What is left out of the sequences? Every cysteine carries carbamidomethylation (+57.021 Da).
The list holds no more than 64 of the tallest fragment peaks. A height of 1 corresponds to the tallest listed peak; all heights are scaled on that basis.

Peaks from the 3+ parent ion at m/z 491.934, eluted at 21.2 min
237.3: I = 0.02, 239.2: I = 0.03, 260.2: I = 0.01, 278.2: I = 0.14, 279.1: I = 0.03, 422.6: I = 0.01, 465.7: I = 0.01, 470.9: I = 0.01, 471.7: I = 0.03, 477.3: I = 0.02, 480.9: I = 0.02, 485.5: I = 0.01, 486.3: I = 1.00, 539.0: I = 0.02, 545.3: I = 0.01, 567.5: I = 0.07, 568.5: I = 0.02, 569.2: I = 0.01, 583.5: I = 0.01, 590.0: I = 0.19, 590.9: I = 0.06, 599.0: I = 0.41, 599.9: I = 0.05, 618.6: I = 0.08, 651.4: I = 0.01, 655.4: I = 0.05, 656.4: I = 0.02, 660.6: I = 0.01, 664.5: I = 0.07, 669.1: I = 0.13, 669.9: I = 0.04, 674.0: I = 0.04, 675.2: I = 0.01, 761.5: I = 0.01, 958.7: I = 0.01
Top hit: HTVLYVTRPEMK
Assignment confidence: 0.99
Formula: C66H108N18O18S
Intensity explained: 42%
Bond coverage: 5 of 11
Residues the ladder does not order: V3-V6, T7-E10
Fragment ions: 599.0 [b10 2+], 590.0 [b10-H2O 2+], 278.2 [y2], 669.1 [y11 2+], 618.6 [y10 2+], 664.5 [b11 2+], 655.4 [b11-H2O 2+], 239.2 [b2], 761.5 [y6]

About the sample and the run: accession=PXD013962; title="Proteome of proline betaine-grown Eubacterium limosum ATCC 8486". The biological material was derived from Eubacterium limosum. Recorded for this sample: strain: ATCC 8486; material: cells; medium: defined medium with 50 mM proline betaine; treatment: growth substrate proline betaine. The digest was prepared with trypsin. Measurements were performed with Orbitrap Fusion as the instrument. Fragments were measured at unit resolution, so match them within 0.5 m/z.